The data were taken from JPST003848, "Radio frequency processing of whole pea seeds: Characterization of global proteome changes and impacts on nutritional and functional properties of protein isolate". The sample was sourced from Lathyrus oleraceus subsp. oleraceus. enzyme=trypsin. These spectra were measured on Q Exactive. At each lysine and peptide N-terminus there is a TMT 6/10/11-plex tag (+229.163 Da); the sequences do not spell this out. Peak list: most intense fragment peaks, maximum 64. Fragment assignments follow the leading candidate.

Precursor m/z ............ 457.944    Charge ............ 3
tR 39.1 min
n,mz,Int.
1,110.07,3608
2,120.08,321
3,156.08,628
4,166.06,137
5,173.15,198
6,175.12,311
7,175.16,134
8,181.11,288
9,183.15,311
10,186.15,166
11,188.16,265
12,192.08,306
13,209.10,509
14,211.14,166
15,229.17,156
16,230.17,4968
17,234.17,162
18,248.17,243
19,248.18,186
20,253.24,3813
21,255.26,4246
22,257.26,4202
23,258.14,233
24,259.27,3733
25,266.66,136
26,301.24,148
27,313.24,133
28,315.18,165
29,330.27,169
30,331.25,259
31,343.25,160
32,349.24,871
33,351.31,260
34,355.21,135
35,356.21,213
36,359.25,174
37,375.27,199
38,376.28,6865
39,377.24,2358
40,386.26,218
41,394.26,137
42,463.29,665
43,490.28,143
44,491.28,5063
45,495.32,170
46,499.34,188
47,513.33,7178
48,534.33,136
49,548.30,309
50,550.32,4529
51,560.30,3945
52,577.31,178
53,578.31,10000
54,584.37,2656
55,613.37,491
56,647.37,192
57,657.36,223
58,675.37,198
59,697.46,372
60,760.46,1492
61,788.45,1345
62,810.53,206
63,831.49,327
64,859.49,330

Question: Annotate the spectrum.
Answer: 110.07 -> H immonium | 120.08 -> F immonium | 181.11 -> internal AH-28 | 183.15 -> internal PL-28 | 209.10 -> internal AH | 211.14 -> internal PL | 230.17 -> tag ion | 349.24 -> a1 | 359.25 -> y1-17 | 376.28 -> y1 | 377.24 -> b1 | 463.29 -> a2 | 491.28 -> b2 | 495.32 -> y2-18 | 513.33 -> y2 | 550.32 -> a3 | 560.30 -> b3-18 | 578.31 -> b3 | 584.37 -> y3 | 647.37 -> a4 | 657.36 -> b4-18 | 675.37 -> b4 | 697.46 -> y4 | 760.46 -> a5 | 788.45 -> b5 | 831.49 -> a6 | 859.49 -> b6

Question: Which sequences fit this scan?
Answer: FNSPLAHK (confidence 0.99)

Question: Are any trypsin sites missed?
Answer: The peptide contains none.